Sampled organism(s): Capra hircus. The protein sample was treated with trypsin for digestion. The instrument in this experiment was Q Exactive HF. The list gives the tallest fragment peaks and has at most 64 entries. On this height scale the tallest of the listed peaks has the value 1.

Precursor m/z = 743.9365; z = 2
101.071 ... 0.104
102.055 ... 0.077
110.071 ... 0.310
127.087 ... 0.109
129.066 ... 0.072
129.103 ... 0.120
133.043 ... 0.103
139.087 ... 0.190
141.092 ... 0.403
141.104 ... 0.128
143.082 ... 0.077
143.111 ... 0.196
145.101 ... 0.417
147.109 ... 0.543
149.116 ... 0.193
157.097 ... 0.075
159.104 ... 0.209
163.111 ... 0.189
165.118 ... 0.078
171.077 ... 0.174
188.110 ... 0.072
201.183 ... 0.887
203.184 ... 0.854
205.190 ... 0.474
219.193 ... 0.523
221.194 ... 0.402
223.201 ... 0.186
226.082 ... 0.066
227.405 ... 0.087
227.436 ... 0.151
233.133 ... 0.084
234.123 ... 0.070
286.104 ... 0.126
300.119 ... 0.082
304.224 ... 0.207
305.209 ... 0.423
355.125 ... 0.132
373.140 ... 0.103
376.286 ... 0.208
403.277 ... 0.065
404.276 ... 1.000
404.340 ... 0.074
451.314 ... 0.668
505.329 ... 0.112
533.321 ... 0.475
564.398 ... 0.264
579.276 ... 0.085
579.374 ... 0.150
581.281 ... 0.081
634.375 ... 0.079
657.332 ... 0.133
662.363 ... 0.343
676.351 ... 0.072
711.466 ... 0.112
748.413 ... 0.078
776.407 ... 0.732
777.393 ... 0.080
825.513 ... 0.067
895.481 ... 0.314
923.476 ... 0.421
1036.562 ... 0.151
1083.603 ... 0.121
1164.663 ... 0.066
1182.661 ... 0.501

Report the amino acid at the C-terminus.
It is lysine (K).

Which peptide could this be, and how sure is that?
(+304.21)-VEENFLK(+304.21)
Probability correct: 0.98

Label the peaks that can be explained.
y1 +K(+304.21) 451.314, y2 +L 564.398, y3 +F 711.466, y4 +N 825.513, y6 +EE 1083.603, b1 +(+304.21)-V 404.276, b2 +E 533.321, b3 +E 662.363, b4 +N 776.407, b5 +F 923.476, b6 +L 1036.562, a1 376.286, a2 505.329, a3 634.375, a4 748.413, a5 895.481, immonium E 102.055, cleaved tag 305.209

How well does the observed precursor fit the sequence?
Calc. m/z 743.9399, error -4.6 ppm.